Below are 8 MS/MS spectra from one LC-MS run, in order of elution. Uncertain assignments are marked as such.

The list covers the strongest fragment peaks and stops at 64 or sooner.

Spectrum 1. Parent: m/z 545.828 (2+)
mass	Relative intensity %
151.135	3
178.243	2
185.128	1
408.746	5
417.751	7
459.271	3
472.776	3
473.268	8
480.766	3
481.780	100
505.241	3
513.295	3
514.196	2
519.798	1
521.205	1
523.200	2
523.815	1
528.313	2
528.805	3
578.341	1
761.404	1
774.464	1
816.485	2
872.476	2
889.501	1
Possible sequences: {"ALATRFRQK": "fairly confident"}
Chemical formula: C48H83N17O12; Organism: Homo sapiens; Measured neutral mass: 1089.641 Da; Residues whose order the peaks leave open: A1-L2, A3-R5, F6-R7
Fragment annotation: 578.34 = y4, 185.13 = b2 +AL, 816.49 = b7, 408.75 = b7^2+, 472.78 = b8^2+ +Q, 889.50 = y7-NH3

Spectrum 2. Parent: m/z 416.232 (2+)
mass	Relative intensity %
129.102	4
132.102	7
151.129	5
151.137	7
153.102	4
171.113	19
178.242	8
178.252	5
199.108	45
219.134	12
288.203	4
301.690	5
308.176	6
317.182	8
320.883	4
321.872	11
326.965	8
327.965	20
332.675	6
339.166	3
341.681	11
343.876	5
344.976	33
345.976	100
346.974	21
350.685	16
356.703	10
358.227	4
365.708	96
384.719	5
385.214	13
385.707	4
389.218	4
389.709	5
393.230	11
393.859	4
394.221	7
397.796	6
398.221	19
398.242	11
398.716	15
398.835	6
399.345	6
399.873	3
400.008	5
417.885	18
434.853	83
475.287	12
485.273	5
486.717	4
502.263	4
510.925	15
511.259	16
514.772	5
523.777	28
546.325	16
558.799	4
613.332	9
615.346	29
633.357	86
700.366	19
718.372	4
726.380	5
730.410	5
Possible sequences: {"TPSAKQSL": "confident"}
Chemical formula: C35H62N10O13; Organism: Homo sapiens; Measured neutral mass: 830.449 Da; Residues whose order the peaks leave open: none
Fragment annotation: 132.10 = y1 +L, 219.13 = y2 +S, 475.29 = y4 +KQ, 546.33 = y5 +A, 633.36 = y6 +S, 317.18 = y6^2+, 730.41 = y7 +P, 365.71 = y7^2+, 199.11 = b2 +TP, 485.27 = b5 +SAK, 613.33 = b6 +Q, 700.37 = b7 +S, 350.69 = b7^2+, 615.35 = y6-H2O, 308.18 = y6-H2O^2+, 356.70 = y7-H2O^2+, 339.17 = b4-H2O, 341.68 = b7-H2O^2+, 171.11 = a2

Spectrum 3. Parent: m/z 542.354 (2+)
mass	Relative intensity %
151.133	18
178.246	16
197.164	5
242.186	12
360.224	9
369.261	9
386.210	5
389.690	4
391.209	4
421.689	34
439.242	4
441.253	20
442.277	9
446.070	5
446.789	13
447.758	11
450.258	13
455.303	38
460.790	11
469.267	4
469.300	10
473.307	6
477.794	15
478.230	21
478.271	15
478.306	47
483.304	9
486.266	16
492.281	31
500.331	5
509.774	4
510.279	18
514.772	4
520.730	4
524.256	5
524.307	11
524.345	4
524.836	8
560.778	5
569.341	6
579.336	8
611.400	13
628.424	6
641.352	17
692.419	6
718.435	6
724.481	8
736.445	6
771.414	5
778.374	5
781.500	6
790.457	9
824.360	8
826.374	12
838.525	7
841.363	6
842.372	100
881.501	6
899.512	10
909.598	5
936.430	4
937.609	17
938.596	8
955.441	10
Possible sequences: {"RVLNKLGGVK": "fairly confident"}
Chemical formula: C48H90N16O12; Organism: Homo sapiens; Measured neutral mass: 1082.693 Da; Residues whose order the peaks leave open: R1-L3
Fragment annotation: 360.22 = y4, 473.31 = y5 +L, 369.26 = b3 +RVL, 483.30 = b4 +N, 611.40 = b5 +K, 724.48 = b6 +L, 781.50 = b7 +G, 838.53 = b8 +G, 469.30 = b9^2+ +V, 460.79 = b9-NH3^2+

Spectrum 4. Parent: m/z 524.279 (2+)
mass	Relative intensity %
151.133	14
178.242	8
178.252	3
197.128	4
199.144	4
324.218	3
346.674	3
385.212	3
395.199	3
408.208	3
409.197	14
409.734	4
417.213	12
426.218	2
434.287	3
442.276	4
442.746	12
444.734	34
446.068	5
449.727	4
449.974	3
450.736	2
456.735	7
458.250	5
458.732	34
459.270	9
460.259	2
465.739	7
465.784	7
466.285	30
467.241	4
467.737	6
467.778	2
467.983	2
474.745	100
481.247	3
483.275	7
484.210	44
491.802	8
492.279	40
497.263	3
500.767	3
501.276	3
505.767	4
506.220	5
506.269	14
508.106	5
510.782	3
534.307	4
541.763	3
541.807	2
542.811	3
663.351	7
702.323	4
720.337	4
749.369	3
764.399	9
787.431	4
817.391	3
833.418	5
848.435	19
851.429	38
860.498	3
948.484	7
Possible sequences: {"VPSTERM(ox)VL": "confident"}
Chemical formula: C44H78N12O15S; Organism: Homo sapiens; Measured neutral mass: 1046.543 Da; Residues whose order the peaks leave open: R6-M7
Fragment annotation: 534.31 = y4, 663.35 = y5 +E, 764.40 = y6 +T, 851.43 = y7 +S, 426.22 = y7^2+, 948.48 = y8 +P, 474.75 = y8^2+, 197.13 = b2 +VP, 385.21 = b4 +ST, 817.39 = b7 +ERM(ox), 409.20 = b7^2+, 458.73 = b8^2+ +V, 787.43 = y7-CH4SO, 833.42 = y7-H2O, 417.21 = y7-H2O^2+, 442.75 = y8-CH4SO^2+, 465.74 = y8-H2O^2+, 449.73 = b8-H2O^2+, 492.28 = precursor-CH4SO^2+

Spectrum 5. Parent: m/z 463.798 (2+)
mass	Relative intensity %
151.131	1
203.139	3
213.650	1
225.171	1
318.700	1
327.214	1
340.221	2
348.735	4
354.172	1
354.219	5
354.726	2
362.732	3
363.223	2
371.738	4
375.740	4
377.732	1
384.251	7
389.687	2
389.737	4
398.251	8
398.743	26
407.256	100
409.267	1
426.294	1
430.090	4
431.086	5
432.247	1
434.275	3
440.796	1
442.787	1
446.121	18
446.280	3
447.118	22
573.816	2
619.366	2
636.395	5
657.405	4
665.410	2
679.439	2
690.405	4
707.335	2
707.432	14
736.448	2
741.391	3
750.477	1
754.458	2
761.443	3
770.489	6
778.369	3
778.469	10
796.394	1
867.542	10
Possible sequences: unknown
Measured neutral mass: 925.581 Da

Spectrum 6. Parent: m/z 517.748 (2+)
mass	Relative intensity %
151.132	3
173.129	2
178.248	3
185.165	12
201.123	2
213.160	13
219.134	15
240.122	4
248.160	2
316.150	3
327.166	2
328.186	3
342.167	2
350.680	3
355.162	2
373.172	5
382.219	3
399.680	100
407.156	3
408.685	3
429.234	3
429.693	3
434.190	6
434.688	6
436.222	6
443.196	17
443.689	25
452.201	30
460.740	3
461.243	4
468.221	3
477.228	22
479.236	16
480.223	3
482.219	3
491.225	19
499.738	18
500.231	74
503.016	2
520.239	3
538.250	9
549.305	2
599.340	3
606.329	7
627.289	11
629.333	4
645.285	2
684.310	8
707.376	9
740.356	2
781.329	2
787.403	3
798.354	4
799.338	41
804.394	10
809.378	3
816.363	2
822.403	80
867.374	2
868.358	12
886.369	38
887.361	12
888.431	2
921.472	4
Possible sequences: {"QPRDFGDSL": "confident"}
Chemical formula: C44H67N13O16; Organism: Homo sapiens; Measured neutral mass: 1033.481 Da; Residues whose order the peaks leave open: Q1-P2, F5-D7
Fragment annotation: 219.13 = y2 +SL, 538.25 = y5 +FGD, 809.38 = y7 +RD, 382.22 = b3 +QPR, 816.36 = b7, 408.69 = b7^2+, 452.20 = b8^2+ +S, 201.12 = y2-H2O, 316.15 = y3-H2O, 373.17 = y4-H2O, 520.24 = y5-H2O, 479.24 = b4-H2O, 480.22 = b4-NH3, 240.12 = b4-H2O^2+, 627.29 = b5-NH3, 684.31 = b6-NH3, 342.17 = b6-H2O^2+, 798.35 = b7-H2O, 799.34 = b7-NH3, 399.68 = b7-H2O^2+, 886.37 = b8-NH3, 443.20 = b8-H2O^2+, 443.69 = b8-NH3^2+, 407.16 = int FGDS
Probably mixed in: IVDTGIGMTK (2+, m/z 517.78): 213.16 = b2, 248.16 = y2, 328.19 = b3, 429.23 = b4, 436.22 = y4, 549.31 = y5, 599.34 = b6, 606.33 = y6, 707.38 = y7, 787.40 = b8, 822.40 = y8, 921.47 = y9

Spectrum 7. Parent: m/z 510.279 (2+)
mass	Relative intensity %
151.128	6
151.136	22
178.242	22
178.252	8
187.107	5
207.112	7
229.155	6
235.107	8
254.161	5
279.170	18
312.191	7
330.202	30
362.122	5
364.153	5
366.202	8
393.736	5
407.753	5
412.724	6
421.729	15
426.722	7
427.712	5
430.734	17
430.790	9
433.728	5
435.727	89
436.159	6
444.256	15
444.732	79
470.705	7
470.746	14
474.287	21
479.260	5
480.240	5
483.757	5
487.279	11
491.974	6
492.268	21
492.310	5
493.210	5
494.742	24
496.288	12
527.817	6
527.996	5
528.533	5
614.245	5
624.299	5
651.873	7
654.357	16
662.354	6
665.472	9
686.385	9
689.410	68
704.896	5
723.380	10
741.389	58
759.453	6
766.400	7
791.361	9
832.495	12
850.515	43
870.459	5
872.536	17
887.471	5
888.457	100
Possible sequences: {"RPLEGTSFI": "confident"}
Chemical formula: C46H74N12O14; Organism: Homo sapiens; Measured neutral mass: 1018.543 Da; Residues whose order the peaks leave open: R1-P2, L3-E4, G5-T6
Fragment annotation: 279.17 = y2 +FI, 366.20 = y3 +S, 766.40 = y7, 254.16 = b2 +RP, 496.29 = b4 +LE, 654.36 = b6 +GT, 741.39 = b7 +S, 888.46 = b8 +F, 444.73 = b8^2+, 479.26 = b4-NH3, 723.38 = b7-H2O, 435.73 = b8-H2O^2+, 207.11 = int SF-CO, 235.11 = int SF

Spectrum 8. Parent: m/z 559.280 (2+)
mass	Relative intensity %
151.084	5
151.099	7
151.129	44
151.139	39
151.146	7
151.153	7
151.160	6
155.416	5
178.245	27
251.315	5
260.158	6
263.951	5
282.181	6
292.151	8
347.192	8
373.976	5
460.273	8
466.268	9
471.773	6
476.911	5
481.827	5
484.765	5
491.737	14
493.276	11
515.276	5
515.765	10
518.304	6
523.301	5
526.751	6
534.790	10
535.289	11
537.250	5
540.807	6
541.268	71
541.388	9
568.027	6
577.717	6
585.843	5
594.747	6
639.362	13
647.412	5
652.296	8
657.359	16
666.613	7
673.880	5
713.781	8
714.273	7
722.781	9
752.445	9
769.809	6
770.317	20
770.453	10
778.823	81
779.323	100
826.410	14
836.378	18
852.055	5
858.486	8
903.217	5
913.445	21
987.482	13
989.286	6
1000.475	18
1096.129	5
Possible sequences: {"APLPSSSWSSV": "fairly confident"}
Chemical formula: C50H76N12O17; Organism: Homo sapiens; Measured neutral mass: 1116.545 Da; Residues whose order the peaks leave open: A1-L3, P4-S5, S6-W8
Fragment annotation: 292.15 = y3 +SSV, 652.30 = y6 +SSW, 836.38 = y8 +PS, 282.18 = b3 +APL, 466.27 = b5 +PS, 826.41 = b8 +SSW, 913.45 = b9 +S, 1000.48 = b10 +S, 151.08 = b2-H2O, 535.29 = b6-H2O

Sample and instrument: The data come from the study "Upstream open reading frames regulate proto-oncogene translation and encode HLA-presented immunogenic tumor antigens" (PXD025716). Derived from Homo sapiens. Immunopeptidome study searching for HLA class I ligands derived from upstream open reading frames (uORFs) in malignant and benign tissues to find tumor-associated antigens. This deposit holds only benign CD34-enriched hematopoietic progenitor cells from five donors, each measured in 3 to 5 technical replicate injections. Recorded for this sample: material: CD34-enriched hematopoietic progenitor cells from mobilized blood; clinical group: benign (no hematological malignancy); extract: HLA class I peptides (W6/32 immunoaffinity); method: nano-LC-MS/MS, Orbitrap Fusion Lumos, CID, positive. Protease: none. The fragmentation method was CID.